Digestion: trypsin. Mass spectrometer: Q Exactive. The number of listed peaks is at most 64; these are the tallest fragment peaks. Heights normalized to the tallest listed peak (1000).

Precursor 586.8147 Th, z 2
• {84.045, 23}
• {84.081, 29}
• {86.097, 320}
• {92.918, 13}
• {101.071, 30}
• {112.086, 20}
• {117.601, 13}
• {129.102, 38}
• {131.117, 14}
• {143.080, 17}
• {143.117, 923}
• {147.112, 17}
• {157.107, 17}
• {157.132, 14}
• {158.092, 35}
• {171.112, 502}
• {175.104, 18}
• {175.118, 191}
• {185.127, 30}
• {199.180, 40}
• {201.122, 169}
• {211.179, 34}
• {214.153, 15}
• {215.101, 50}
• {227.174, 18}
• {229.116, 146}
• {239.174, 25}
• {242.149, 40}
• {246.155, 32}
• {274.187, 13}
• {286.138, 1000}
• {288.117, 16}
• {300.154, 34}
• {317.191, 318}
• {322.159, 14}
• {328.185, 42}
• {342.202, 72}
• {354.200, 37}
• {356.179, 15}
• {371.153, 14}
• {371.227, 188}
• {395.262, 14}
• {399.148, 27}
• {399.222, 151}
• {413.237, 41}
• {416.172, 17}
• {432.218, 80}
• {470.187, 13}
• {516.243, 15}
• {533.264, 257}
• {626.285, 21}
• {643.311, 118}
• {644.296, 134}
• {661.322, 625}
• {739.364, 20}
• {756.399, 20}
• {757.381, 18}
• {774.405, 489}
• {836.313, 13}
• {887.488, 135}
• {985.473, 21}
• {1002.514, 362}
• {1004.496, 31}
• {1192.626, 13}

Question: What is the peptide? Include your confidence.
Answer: AVDLIQTDAAR (very high, 99%)

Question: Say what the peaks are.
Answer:
175.118	y1
246.155	y2
317.191	y3
432.218	y4
533.264	y5
661.322	y6
774.405	y7
887.488	y8
1002.514	y9
171.112	b2
286.138	b3
399.222	b4
157.107	y1-H2O
158.092	y1-NH3
516.243	y5-NH3
643.311	y6-H2O
644.296	y6-NH3
322.159	y6-H2O(2+)
756.399	y7-H2O
757.381	y7-NH3
143.117	a2
371.227	a4
143.080	int AA
199.180	int LI-CO
201.122	int DL-CO
214.153	int IQ-CO
215.101	int VD
227.174	int LI
229.116	int DL
242.149	int IQ
288.117	int TDA
328.185	int VDL
342.202	int DLI
416.172	int QTDA
84.045	imm Q-NH3
86.097	imm L/I
101.071	imm Q
112.086	imm R-NH3

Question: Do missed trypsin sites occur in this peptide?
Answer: Zero missed sites.

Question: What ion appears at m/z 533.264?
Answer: At m/z 533.264 the ion is y5, which denotes the last 5 residues (TDAAR), charge 1+.

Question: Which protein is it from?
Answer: Chromosome partition protein Smc (smc, A0A0K2G869), residues 617 to 627.

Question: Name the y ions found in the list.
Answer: y1, y2, y3, y4, y5, y6, y7, y8 and y9.